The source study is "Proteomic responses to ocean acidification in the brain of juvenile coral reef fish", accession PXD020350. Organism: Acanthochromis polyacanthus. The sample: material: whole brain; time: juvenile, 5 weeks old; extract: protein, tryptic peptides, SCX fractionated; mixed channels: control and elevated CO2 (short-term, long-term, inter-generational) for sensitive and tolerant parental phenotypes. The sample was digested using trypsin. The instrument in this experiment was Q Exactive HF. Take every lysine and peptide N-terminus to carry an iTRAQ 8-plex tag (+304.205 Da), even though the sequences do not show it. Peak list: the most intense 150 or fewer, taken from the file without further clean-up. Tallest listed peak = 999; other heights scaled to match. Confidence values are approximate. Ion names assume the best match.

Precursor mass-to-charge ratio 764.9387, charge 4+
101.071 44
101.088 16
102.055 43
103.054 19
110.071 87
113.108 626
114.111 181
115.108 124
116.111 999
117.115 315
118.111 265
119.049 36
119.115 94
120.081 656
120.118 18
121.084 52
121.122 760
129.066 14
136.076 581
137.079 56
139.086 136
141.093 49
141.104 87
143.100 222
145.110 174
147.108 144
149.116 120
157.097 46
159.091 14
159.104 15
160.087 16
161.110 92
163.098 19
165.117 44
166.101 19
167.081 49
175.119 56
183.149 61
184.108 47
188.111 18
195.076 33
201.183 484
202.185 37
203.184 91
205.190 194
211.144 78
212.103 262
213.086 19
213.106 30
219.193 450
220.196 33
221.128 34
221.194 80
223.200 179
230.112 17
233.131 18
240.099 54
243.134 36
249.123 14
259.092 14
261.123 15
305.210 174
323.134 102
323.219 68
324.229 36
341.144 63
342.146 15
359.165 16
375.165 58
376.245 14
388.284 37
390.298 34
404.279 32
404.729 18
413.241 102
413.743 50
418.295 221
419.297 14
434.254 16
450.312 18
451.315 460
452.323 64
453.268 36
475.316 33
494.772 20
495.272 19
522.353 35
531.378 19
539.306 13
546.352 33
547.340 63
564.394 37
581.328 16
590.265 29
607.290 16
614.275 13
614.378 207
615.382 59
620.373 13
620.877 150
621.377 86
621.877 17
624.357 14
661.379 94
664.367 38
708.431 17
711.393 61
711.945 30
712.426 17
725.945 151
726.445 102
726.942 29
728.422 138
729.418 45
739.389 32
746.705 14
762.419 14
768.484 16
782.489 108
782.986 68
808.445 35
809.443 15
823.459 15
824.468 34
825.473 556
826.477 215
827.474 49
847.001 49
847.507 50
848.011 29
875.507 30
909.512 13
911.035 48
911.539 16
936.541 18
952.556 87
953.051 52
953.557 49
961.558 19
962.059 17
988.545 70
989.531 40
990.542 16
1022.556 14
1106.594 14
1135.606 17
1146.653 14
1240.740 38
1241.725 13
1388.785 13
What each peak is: y_1 at 451.315 | y_2 at 614.378 | y_3 at 728.422 | y_4 at 825.473 | y_4^2 at 413.241 | y_5 at 988.545 | y_5^2 at 494.772 | y_6 at 1135.606 | b_1 at 418.295 | b_2 at 475.316 | b_3 at 546.352 | b_4 at 661.379 | b_5^2 at 547.340 | b_6 at 1240.740 | b_6^2 at 620.877 | b_8^2 at 725.945 | b_9^2 at 782.489 | b_10^2 at 847.001 | b_11^2 at 911.035 | b_12^2 at 961.558 | y_3-NH3 at 711.393 | y_4-NH3 at 808.445 | y_4-NH3^2 at 404.729 | b_12-H2O^2 at 952.556 | a_1 at 390.298 | int. GA at 129.066 | int. PL-CO at 183.149 | int. PN-CO at 184.108 | int. PL at 211.144 | int. PN at 212.103 | int. TF-CO at 221.128 | int. QT at 230.112 | int. IE at 243.134 | int. TF at 249.123 | int. YP at 261.123 | int. PLI at 324.229 | int. YPN at 375.165 | int. PLIE at 453.268 | int. PLIEQ at 581.328 | imm(Q) at 101.071 | imm(E) at 102.055 | imm(Y) at 136.076 | whole tag at 305.210 | reporter at 113.108 | reporter at 114.111 | reporter at 115.108 | reporter at 116.111 | reporter at 117.115 | reporter at 118.111 | reporter at 119.115 | reporter at 120.118 | reporter at 121.122 | imm(Y)+i at 137.079 | int. PN+i at 213.106 | y_4^2+i at 413.743 | b_1+i at 419.297 | y_1+i at 452.323 | y_5^2+i at 495.272 | y_2+i at 615.382 | b_6^2+i at 621.377 | b_6^2+2i at 621.877 | b_8^2+i at 726.445 | b_8^2+2i at 726.942 | b_9^2+i at 782.986 | y_4-NH3+i at 809.443 | y_4+i at 826.477 | y_4+2i at 827.474 | b_10^2+i at 847.507 | b_10^2+2i at 848.011 | b_11^2+i at 911.539 | b_12-H2O^2+i at 953.051 | b_12-H2O^2+2i at 953.557 | b_12^2+i at 962.059
Putative peptide: LGADKFPLIEQTFYPNYK
Reliability: 99%
Other candidates: n/a
Mods: only the fixed ones
Calculated monoisotopic mass: 3055.7151 Da
Error: +3.5 ppm
Share of listed intensity explained: 64%
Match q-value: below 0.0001
Protein match: Synapsin-1 (A0A3Q1EWT8)
Residues: 227-244
Taxon: Acanthochromis polyacanthus
Stretches of unproven order: P7-L8